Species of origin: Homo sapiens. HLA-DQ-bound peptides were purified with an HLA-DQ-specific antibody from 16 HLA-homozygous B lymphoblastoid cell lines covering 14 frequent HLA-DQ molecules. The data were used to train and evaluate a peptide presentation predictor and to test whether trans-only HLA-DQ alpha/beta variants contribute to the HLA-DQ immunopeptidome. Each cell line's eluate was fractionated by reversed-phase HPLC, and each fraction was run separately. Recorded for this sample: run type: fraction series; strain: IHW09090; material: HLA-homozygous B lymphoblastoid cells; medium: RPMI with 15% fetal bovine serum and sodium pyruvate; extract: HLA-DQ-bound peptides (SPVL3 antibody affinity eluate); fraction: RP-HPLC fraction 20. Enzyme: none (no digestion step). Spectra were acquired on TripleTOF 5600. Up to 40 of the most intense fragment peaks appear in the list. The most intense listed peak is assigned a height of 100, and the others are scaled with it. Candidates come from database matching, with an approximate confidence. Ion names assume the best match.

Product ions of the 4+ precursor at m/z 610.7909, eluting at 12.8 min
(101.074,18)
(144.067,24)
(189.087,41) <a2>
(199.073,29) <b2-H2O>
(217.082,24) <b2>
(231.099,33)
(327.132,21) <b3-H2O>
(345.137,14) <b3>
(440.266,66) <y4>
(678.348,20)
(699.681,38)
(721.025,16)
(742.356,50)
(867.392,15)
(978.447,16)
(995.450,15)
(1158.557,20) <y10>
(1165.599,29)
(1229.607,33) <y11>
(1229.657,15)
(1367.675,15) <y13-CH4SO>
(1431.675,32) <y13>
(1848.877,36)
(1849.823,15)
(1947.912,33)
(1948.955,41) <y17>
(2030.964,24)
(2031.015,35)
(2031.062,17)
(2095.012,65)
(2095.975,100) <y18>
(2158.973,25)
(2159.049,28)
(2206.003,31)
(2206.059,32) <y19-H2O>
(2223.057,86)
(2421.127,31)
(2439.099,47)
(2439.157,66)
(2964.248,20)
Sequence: DTQFVRFDSDAASQRM(+15.99)EPRAP 90%
Modifications: oxidation on M16; Formula: C102H158N32O36S; Monoisotopic mass: 2439.1237 Da; Mass error: +4.4 ppm; Matched intensity: 36%; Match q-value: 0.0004; Source protein: HLA class I histocompatibility antigen, A alpha chain (HLA-A, P04439); Taxon: Homo sapiens; Neutral mass: 2439.134 Da; Order taken from the database: D1-T2, V5-D8, S9-D10, A12-E17, P18-P21